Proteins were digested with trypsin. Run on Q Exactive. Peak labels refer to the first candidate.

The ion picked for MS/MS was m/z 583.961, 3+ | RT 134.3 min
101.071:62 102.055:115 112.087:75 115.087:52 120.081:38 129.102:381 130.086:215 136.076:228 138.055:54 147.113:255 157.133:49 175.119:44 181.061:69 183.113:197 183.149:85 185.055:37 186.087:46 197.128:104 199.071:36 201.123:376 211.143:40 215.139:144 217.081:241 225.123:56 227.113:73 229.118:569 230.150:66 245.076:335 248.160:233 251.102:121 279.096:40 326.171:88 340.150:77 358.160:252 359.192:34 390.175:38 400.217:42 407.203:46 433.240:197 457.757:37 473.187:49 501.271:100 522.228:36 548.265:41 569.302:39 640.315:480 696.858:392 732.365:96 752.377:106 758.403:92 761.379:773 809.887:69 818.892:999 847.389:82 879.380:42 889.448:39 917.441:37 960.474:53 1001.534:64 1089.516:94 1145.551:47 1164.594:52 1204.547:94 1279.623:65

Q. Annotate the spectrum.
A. y1 at 147.113; y2 at 248.160; y4 at 433.240; y5 at 548.265; y7 at 758.403; y8 2+ at 457.757; y9 at 1001.534; y9 2+ at 501.271; y10 at 1164.594; y11 at 1279.623; y11 2+ at 640.315; y12 2+ at 696.858; y13 2+ at 761.379; y14 2+ at 818.892; b2 at 229.118; b3 at 358.160; b9 at 1089.516; y1-H2O at 129.102; y1-NH3 at 130.086; y2-H2O at 230.150; y3-NH3 at 359.192; y13-H2O 2+ at 752.377; y14-H2O 2+ at 809.887; b3-H2O at 340.150; a2 at 201.123; internal-PL-CO at 183.149; internal-GQ at 186.087; internal-PL at 211.143; internal-DE-CO at 217.081; internal-DE at 245.076; internal-YS at 251.102; internal-DY at 279.096; internal-PLD at 326.171; internal-YSR at 407.203; internal-DELD at 473.187; internal-DYSR at 522.228; imm. Q at 101.071; imm. E at 102.055; imm. R-NH3 at 112.087; imm. Y at 136.076

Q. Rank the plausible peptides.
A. IDELDYSRPLDGQTK
Est. probability: 0.99

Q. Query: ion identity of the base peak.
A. m/z 818.892 represents y14 2+, namely the last 14 residues (DELDYSRPLDGQTK), charge 2+.

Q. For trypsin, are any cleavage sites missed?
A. There are none.